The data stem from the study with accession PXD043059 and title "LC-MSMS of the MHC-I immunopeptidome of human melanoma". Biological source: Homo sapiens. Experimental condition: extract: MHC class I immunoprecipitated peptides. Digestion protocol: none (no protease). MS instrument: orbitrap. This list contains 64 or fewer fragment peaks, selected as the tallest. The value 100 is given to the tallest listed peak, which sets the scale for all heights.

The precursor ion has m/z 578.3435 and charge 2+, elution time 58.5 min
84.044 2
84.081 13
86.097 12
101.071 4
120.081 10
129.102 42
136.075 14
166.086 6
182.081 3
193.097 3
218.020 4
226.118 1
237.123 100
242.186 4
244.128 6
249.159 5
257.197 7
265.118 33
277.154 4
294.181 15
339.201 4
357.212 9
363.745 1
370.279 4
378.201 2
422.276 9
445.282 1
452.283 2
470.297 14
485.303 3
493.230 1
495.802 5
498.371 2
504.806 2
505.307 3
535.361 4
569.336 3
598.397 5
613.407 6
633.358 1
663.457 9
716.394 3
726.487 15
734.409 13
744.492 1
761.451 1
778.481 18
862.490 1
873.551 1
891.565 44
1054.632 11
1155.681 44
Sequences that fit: {"TYLDKIKKF": "very high, 99%"}
Mods: none; Formula: C56H90N12O14; Theoretical neutral mass: 1154.6699 Da; Cleavages seen: 8 of 8; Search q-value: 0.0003; From protein: Nesprin-2 (SYNE2, Q8WXH0); Location: 2555-2563
Labelled peaks:
84.081	Imm-K-NH3
86.097	Imm-L/I
120.081	Imm-F
136.075	Imm-Y
166.086	y1
237.123	a2
242.186	internal-KI
244.128	internal-DK
257.197	internal-KK
265.118	b2
277.154	y2-NH3
294.181	y2
357.212	internal-LDK
370.279	internal-KIK
378.201	b3
422.276	y3
470.297	internal-LDKI
493.230	b4
495.802	b8 2+
535.361	y4
569.336	parent-H2O 2+
663.457	y5
716.394	b6-H2O
734.409	b6
761.451	y6-NH3
778.481	y6
873.551	y7-H2O
891.565	y7
1054.632	y8
1155.681	parent